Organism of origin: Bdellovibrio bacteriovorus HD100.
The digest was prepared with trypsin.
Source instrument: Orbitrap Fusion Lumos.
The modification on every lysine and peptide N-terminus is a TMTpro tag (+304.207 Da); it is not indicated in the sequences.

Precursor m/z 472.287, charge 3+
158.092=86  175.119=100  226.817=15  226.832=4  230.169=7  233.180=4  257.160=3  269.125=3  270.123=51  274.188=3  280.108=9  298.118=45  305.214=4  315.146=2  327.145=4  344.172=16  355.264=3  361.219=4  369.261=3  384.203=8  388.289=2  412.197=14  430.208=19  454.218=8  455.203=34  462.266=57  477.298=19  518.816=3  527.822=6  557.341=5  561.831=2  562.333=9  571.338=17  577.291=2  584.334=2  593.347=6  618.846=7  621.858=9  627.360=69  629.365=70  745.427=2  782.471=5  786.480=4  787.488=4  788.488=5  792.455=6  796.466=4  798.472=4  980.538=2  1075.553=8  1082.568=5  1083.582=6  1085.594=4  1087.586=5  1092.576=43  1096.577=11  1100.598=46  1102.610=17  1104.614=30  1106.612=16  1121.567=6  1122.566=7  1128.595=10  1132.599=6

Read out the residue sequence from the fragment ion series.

Given a precursor m/z of 472.287 and a charge of 3+, the neutral mass equals 1413.839 Da.

y fragments, read from the C-terminus, starting with one water and one proton (19.018):
y1 175.119: +156.101 = R
y2 274.188: +99.069 = V
y3 361.219: +87.031 = S
y4 462.266: +101.047 = T
y5 577.291: +115.025 = D
Taking the last y ion from MH+ leaves 837.56 = a mass that would fit K(+304.21) + T, after taking off the terminal +304.21

These singly charged ions give only part of the sequence: {837.56}DTSVR.

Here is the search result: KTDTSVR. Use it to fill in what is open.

Gap 837.56 -> [+304.2071]-K[+304.2071]T (837.557)
The whole peptide comes to 1413.844 Da, against 1413.839 measured.

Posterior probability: 99%
Peak annotations: y1-NH3 at 158.092, y1 at 175.119, y2-NH3 at 257.160, y2 at 274.188, tag ion at 305.214, y3 at 361.219, b1^2 at 369.261, y4 at 462.266, b3^2 at 477.298, b4-H2O^2 at 518.816, b4^2 at 527.822, b5-H2O^2 at 562.333, b5^2 at 571.338, y5 at 577.291